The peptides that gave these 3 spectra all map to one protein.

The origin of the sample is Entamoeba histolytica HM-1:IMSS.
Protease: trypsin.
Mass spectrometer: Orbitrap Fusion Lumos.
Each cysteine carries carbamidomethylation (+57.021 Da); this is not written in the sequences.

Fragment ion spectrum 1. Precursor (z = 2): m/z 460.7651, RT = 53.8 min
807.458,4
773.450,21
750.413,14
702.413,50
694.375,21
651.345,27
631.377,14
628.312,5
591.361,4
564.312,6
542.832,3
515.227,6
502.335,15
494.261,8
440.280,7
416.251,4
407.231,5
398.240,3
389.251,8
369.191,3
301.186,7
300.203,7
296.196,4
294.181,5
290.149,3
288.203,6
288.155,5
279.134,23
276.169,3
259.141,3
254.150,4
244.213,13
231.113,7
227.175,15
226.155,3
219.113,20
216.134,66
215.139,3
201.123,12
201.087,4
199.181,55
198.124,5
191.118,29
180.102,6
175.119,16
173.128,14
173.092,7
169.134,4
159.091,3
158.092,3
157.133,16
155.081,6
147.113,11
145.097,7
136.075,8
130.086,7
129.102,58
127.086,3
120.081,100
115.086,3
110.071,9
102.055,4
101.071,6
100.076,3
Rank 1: FAAEILTR (prob. 99%)
Assignments: 175.119 y1 | 276.169 y2 | 389.251 y3 | 502.335 y4 | 631.377 y5 | 702.413 y6 | 773.450 y7 | 219.113 b2 | 290.149 b3 | 158.092 y1-NH3 | 259.141 y2-NH3 | 191.118 a2 | 102.055 Imm-E | 120.081 Imm-F

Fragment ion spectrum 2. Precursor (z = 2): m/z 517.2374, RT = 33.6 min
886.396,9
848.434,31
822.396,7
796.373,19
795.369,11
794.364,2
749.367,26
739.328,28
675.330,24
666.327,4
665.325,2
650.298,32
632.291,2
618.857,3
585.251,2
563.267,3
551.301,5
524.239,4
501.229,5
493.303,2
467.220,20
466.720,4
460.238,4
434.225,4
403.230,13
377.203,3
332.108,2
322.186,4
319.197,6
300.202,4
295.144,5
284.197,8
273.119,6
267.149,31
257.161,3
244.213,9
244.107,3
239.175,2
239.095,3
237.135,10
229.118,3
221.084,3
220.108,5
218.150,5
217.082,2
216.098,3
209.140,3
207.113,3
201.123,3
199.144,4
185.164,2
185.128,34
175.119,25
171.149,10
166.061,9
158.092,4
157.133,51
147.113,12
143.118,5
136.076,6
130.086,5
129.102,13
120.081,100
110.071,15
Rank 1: FFSQM[Oxidation]TEK (prob. 99%)
Assignments: 147.113 y1 | 377.203 y3 | 524.239 y4 | 739.328 y6 | 886.396 y7 | 295.144 b2 | 129.102 y1-H2O | 130.086 y1-NH3 | 460.238 y4-CH4SO | 675.330 y6-CH4SO | 822.396 y7-CH4SO | 267.149 a2 | 120.081 Imm-F
Further peaks fit a co-eluting peptide: AIVVSEDTAK/2 at m/z 516.78, with 185.128 b2 | 218.150 y2 | 284.197 b3 | 319.197 y3 | 434.225 y4 | 563.267 y5 | 650.298 y6 | 749.367 y7 | 848.434 y8

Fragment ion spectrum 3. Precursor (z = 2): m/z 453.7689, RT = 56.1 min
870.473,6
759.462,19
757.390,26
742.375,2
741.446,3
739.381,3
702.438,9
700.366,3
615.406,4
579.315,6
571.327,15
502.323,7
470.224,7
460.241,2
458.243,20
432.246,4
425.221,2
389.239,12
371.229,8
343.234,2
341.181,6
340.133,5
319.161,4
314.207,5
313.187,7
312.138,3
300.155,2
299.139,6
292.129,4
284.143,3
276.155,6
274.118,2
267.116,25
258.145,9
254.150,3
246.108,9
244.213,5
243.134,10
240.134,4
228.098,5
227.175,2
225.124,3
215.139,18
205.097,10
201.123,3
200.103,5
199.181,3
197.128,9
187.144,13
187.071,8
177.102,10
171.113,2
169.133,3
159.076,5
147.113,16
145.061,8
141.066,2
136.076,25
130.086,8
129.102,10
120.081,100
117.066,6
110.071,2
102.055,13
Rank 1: FGSLIIEK (prob. 99%)
Assignments: 147.113 y1 | 276.155 y2 | 389.239 y3 | 502.323 y4 | 615.406 y5 | 702.438 y6 | 759.462 y7 | 205.097 b2 | 292.129 b3 | 129.102 y1-H2O | 130.086 y1-NH3 | 258.145 y2-H2O | 371.229 y3-H2O | 741.446 y7-H2O | 274.118 b3-H2O | 177.102 a2 | 117.066 int(GS-CO) | 145.061 int(GS) | 199.181 int(LI-CO) | 201.123 int(SL) | 215.139 int(IE-CO) | 225.124 int(IE-H2O) | 227.175 int(LI) | 243.134 int(IE) | 314.207 int(SLI) | 102.055 Imm-E | 120.081 Imm-F
Further peaks fit a co-eluting peptide: YYFLGDK/2 at m/z 453.22, with 319.161 y3 | 432.246 y4 | 579.315 y5 | 742.375 y6

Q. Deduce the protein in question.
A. J domain-containing protein (EHI_188910, C4M2V8).